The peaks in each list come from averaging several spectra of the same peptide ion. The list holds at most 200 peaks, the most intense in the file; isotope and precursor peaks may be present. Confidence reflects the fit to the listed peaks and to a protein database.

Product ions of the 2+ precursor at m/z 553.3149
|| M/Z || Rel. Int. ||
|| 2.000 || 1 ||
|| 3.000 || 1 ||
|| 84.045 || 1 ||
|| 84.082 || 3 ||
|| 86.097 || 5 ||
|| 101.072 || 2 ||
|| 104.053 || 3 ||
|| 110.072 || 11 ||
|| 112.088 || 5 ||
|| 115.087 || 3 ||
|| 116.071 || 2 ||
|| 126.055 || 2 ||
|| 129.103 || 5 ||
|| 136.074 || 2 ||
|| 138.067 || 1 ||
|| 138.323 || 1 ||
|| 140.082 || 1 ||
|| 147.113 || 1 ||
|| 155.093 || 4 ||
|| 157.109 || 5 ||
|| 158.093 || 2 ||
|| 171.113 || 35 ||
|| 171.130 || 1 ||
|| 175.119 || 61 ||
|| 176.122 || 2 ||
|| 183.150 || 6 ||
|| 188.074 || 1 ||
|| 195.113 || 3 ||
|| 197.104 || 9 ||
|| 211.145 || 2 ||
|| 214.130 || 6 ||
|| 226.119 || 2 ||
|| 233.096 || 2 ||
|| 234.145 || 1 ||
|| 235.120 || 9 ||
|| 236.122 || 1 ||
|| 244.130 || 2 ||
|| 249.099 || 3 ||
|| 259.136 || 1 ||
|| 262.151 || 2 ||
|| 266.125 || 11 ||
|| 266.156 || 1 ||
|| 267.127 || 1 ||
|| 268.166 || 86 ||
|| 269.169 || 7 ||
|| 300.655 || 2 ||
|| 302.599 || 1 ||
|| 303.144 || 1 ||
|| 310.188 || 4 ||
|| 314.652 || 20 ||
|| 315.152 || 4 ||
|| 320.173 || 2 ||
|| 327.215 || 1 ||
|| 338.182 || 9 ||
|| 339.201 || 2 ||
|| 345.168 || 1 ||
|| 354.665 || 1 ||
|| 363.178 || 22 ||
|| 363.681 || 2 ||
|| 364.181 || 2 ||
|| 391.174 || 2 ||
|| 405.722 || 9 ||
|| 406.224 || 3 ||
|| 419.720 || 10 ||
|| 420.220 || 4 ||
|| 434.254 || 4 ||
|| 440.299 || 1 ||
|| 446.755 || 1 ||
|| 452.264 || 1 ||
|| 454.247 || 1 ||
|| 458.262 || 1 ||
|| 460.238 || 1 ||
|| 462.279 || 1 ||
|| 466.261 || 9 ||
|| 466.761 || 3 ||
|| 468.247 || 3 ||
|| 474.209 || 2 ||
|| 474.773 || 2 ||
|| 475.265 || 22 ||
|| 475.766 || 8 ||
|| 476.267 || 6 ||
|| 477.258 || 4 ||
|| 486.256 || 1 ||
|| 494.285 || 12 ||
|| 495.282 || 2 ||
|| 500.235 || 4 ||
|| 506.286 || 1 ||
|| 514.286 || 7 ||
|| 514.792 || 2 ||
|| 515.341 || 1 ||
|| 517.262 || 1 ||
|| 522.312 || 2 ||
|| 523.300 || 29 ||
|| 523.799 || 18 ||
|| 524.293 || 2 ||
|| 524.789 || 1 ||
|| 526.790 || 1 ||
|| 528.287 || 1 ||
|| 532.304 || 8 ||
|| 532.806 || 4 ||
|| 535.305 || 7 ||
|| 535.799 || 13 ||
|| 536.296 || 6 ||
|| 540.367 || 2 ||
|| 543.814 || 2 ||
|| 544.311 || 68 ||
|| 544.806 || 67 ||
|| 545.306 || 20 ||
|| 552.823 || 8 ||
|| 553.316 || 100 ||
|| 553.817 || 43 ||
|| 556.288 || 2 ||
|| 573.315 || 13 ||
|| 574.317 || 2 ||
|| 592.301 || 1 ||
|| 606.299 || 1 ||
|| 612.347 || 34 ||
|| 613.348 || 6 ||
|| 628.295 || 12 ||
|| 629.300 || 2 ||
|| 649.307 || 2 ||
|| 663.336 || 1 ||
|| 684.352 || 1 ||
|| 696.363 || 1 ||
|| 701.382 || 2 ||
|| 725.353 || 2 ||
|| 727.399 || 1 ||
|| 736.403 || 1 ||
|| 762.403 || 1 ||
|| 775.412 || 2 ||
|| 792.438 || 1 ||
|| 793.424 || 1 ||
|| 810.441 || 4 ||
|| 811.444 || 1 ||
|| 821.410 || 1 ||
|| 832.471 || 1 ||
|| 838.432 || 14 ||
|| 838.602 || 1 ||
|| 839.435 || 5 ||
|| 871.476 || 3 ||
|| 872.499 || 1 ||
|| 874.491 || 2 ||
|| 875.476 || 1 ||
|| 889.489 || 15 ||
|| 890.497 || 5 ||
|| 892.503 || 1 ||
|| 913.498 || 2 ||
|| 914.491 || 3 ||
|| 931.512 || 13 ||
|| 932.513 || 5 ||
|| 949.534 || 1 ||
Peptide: GRIIGDYRR (prob. 0.99)
Formula: C47H80N18O13
Theoretical neutral mass: 1104.6152 Da
Matched intensity: 47%
Order taken from the database: G1-R2, G5-D6
Peak labels: L/I immonium (86.097), R-17 immonium (112.088), Y immonium (136.074), y_1-18 (157.109), y_1-17 (158.093), y_1 (175.119), y_1 13C (176.122), b_2-17 (197.104), b_2 (214.130), b_3-17 (310.188), b_3 (327.215), b_4 (440.299), y_7^2 (446.755), b_8^2 (466.261), b_8^2 13C (466.761), y_3-18 (476.267), y_3-17 (477.258), y_3 (494.285), y_3 13C (495.282), parent-18^2 (544.311), parent-18^2 13C (544.806), parent-18^2 13C2 (545.306), parent^2 (553.316), parent^2 13C (553.817), b_6 (612.347), b_6 13C (613.348), y_5-17 (649.307), b_7 (775.412), y_7-18 (874.491), y_7-17 (875.476), y_7 (892.503), b_8-18 (913.498), b_8-17 (914.491), b_8 (931.512), b_8 13C (932.513)

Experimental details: Species: Escherichia coli. Fragmentation technique: HCD.